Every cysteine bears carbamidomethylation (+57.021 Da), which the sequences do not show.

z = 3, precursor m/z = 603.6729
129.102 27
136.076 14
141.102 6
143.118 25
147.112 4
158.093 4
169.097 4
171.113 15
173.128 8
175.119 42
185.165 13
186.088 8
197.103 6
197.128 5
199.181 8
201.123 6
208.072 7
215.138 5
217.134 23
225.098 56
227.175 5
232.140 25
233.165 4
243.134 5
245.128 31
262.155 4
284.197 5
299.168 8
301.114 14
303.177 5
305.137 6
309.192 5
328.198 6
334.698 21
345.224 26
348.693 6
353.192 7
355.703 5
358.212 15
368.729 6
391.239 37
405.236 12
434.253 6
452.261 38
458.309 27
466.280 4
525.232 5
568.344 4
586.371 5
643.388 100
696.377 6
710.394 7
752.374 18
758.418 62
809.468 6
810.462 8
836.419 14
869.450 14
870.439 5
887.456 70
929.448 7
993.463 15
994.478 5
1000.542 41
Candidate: SHKVPFILEDGQIIGR - 0.99
Elemental formula: C82H133N23O23
Monoisotopic mass: 1807.9945 Da
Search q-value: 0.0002
Measured neutral mass: 1807.997 Da
Order not shown by the fragments: S1-H2, P5-F6
Fragment assignments: {"int. IG-CO": 143.118, "y1-NH3": 158.093, "int. IG": 171.113, "y1": 175.119, "int. GQ": 186.088, "a2": 197.103, "int. VP": 197.128, "int. IL-CO": 199.181, "int. LE-CO": 215.138, "int. PF-CO": 217.134, "b2": 225.098, "int. IL": 227.175, "y2": 232.140, "int. LE": 243.134, "int. PF": 245.128, "int. IIG": 284.197, "int. DGQ": 301.114, "y3-NH3": 328.198, "y3": 345.224, "b6 2+": 348.693, "b3": 353.192, "int. PFI": 358.212, "b7 2+": 405.236, "b4-H2O": 434.253, "b4": 452.261, "y4": 458.309, "y5": 586.371, "y6": 643.388, "b6": 696.377, "y7": 758.418, "b7": 809.468, "y8-H2O": 869.450, "y8-NH3": 870.439, "y8": 887.456, "y9": 1000.542}

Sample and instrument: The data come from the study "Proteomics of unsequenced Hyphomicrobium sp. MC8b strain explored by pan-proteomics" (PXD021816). Species of origin: Hyphomicrobium sp. MC8b. Sample conditions: strain: MC8b; material: cells; medium: mineral minimal medium; time: exponential phase; genome: PRJEB40967. Enzymatic digestion was performed using trypsin. Recorded on Q Exactive HF.